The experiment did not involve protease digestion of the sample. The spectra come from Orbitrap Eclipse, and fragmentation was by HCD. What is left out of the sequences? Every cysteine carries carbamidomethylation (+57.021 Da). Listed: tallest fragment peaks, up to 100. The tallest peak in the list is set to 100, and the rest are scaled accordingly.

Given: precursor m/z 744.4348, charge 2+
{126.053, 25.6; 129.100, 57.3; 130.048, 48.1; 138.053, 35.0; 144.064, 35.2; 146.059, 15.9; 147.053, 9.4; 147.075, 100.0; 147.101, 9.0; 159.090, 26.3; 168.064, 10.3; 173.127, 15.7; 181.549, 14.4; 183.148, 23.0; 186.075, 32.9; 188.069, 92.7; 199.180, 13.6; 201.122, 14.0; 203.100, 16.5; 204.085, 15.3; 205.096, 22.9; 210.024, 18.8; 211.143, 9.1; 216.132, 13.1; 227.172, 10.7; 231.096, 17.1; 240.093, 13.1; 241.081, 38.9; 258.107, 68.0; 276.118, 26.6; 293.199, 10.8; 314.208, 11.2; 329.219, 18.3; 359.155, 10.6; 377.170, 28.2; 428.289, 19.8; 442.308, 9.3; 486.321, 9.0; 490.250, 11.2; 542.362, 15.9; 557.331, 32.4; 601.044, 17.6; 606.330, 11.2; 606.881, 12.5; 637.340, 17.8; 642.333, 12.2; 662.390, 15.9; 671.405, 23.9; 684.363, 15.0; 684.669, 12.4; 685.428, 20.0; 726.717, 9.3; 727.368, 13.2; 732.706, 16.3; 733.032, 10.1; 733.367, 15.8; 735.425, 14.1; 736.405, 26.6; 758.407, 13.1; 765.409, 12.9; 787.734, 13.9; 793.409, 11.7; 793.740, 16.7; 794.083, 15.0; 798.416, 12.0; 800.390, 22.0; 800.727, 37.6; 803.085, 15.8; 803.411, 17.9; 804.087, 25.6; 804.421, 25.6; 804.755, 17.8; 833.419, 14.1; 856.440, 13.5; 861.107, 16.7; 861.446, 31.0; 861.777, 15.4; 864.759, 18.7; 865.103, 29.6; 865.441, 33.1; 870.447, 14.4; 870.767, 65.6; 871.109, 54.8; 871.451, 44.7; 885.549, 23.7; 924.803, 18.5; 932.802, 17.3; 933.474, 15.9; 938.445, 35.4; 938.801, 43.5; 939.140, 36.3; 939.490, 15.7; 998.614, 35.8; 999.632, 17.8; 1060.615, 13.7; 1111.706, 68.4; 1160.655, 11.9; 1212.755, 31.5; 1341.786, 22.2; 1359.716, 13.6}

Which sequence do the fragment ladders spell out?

The precursor is at m/z 744.4348, its charge is 2+, and its neutral mass is 1486.855 Da.

Beginning at water plus a proton (19.018), read the y ions from the C-terminus:
y1 147.075: +128.057 = Q
y2 276.118: +129.043 = E
y3 377.170: +101.052 = T
y4 490.250: +113.080 = L/I
Last y ion to MH+: 997.61 = an unassigned stretch

Here is the b series, read from the N-terminus and starting from a proton (1.007):
b2 216.132: +215.125 = a gap that fits K + S (order open)
b3 329.219: +113.087 = L/I
b4 428.289: +99.070 = V
b5 557.331: +129.042 = E
b6 685.428: +128.097 = K
b8 885.549: +200.121 = a gap that fits L/I + S, or T + V (order open)
b9 998.614: +113.065 = L/I
b10 1111.706: +113.092 = L/I
b11 1212.755: +101.049 = T
b12 1341.786: +129.031 = E
From the last b ion up to MH+ less water: 128.07 = Q

The steps fix <gap 215.125>LVEK<gap 200.121>LLTEQ, where a mass stands for residues that they leave open. L stands for leucine or isoleucine, which have the same mass.

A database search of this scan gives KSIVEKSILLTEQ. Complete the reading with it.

215.125: KS, 215.127 by calculation
200.121: SI, 200.116 by calculation
Peptide mass: 1486.861 Da (calculated).

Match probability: 0.99
Marked peaks:
* 147.08 = y1 +Q
* 276.12 = y2 +E
* 377.17 = y3 +T
* 490.25 = y4 +L
* 216.13 = b2 +KS
* 329.22 = b3 +I
* 428.29 = b4 +V
* 557.33 = b5 +E
* 685.43 = b6 +K
* 885.55 = b8 +SI
* 998.61 = b9 +L
* 1111.71 = b10 +L
* 1212.76 = b11 +T
* 606.88 = b11++
* 1341.79 = b12 +E
* 671.41 = b12++
* 130.05 = y1-NH3
* 258.11 = y2-H2O
* 359.16 = y3-H2O
* 662.39 = b12-H2O++
* 735.43 = precursor-H2O++
* 314.21 = SIL internal